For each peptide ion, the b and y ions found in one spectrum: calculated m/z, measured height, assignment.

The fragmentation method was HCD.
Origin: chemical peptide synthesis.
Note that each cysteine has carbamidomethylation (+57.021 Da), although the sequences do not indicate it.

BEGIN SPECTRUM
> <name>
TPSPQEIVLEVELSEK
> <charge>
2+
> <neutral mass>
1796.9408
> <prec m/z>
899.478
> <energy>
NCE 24
#mz	Int.	assignment
147.1128	70	y1
199.1077	226	b2
276.1554	58	y2
286.1397	204	b3
363.1874	195	y3
476.2715	120	y4
511.2511	77	b5
605.3141	164	y5
640.2937	140	b6
704.3825	133	y6
708.3850	22	y12²⁺
753.3777	156	b7
756.9114	999	y13²⁺
800.4274	905	y14²⁺
833.4251	210	y7
848.9538	294	y15²⁺
852.4462	151	b8
946.5092	293	y8
965.5302	86	b9
1045.5775	403	y9
1094.5729	57	b10
1158.6616	183	y10
1193.6412	30	b11
1287.7042	107	y11
1322.6838	82	b12
1512.8156	216	y13
1599.8475	126	y14
END SPECTRUM

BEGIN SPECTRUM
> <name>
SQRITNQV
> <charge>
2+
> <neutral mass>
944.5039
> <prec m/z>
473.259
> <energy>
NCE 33
#mz	Int.	assignment
118.0863	156	y1
216.0979	235	b2
243.1452	9	b4²⁺
246.1448	65	y2
293.6690	72	b5²⁺
350.6905	246	b6²⁺
360.1878	23	y3
372.1990	447	b3
414.7198	118	b7²⁺
485.2831	342	b4
586.3307	579	b5
700.3737	999	b6
730.4206	129	y6
828.4323	337	b7
END SPECTRUM

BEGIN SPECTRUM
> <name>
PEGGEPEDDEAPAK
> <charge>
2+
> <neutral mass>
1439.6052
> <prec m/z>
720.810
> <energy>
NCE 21
#mz	Int.	assignment
147.1128	45	y1
227.1026	334	b2
284.1241	90	b3
315.2027	306	y3
386.2398	160	y4
470.1881	788	b5
515.2824	129	y5
607.7622	61	y12²⁺
630.3093	95	y6
672.2835	48	y13²⁺
811.3104	65	b8
926.3374	142	b9
971.4316	999	y9
1055.3800	95	b10
1126.4171	166	b11
1214.5172	358	y12
END SPECTRUM

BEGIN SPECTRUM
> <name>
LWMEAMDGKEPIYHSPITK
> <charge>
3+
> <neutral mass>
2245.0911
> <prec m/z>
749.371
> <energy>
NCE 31
#mz	Int.	assignment
147.1128	98	y1
248.1605	168	y2
300.1707	970	b2
341.6978	47	y6²⁺
423.2294	61	y7²⁺
431.2112	83	b3
458.2973	311	y4
528.2979	153	y9²⁺
545.3293	256	y5
560.2537	51	b4
631.2908	47	b5
644.7887	11	b11²⁺
682.3882	194	y6
685.3774	234	y12²⁺
742.8908	156	y13²⁺
808.4111	174	y14²⁺
843.9296	385	y15²⁺
845.4516	200	y7
908.4509	426	y16²⁺
958.5356	46	y8
973.9712	999	y17²⁺
1055.5884	399	y9
1067.0109	114	y18²⁺
1184.6310	132	y10
1191.5173	54	b10
1369.7474	64	y12
1484.7744	32	y13
END SPECTRUM

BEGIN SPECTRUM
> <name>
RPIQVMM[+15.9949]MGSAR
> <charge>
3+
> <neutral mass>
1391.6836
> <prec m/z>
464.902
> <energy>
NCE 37
#mz	Int.	assignment
175.1190	695	y1
246.1561	84	y2
248.1555	115	b4²⁺
254.1611	141	b2
297.6897	27	b5²⁺
333.1881	148	y3
367.2452	322	b3
390.2096	999	y4
495.3038	485	b4
521.2501	367	y5
594.3722	428	b5
668.2855	217	y6
725.4127	127	b6
799.3259	53	y7
872.4481	35	b7
END SPECTRUM